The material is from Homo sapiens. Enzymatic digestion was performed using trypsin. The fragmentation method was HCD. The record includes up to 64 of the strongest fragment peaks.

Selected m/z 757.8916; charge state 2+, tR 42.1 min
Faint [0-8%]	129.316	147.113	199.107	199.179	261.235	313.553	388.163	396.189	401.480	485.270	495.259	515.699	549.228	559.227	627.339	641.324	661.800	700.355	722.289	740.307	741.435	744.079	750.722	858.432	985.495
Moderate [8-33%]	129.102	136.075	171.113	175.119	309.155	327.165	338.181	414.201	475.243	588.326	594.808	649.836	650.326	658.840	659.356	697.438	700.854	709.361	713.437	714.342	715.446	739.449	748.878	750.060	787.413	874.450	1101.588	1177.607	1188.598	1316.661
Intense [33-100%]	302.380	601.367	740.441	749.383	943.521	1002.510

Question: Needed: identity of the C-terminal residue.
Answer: Arginine [R].

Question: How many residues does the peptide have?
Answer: Number of residues: 13.

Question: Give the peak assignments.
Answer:
- y1 +R, 175.12
- y2 +Y, 338.18
- y3 +H, 475.24
- y4 +L, 588.33
- y5 +A, 659.36
- y6 +Q, 787.41
- y7 +S, 874.45
- y8 +Q, 1002.51
- y9 +V, 1101.59
- y10 +S, 1188.60
- y10(2+), 594.81
- y11 +Q, 1316.66
- y11(2+), 658.84
- y12(2+) +T, 709.36
- b2 +PT, 199.11
- b3 +Q, 327.17
- b4 +S, 414.20
- b6 +VQ, 641.32
- b11, 1177.61
- y8-17, 985.50
- y11-18(2+), 649.84
- y11-17(2+), 650.33
- y12-18(2+), 700.36
- y12-17(2+), 700.85
- b3-18, 309.16
- b4-18, 396.19
- b5-18, 495.26
- a2, 171.11
- prec-18(2+), 748.88
- prec-17(2+), 749.38
- Y immonium, 136.08

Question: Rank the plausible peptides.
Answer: PTQSVQSQALHYR (0.99)

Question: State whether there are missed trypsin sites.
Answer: Missed cleavages: none.

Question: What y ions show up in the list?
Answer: y1, y2, y3, y4, y5, y6, y7, y8, y9, y10, y11 and y12.

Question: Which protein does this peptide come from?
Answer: Serine/threonine-protein kinase TAO3 (TAOK3, Q9H2K8), residues 418 to 430.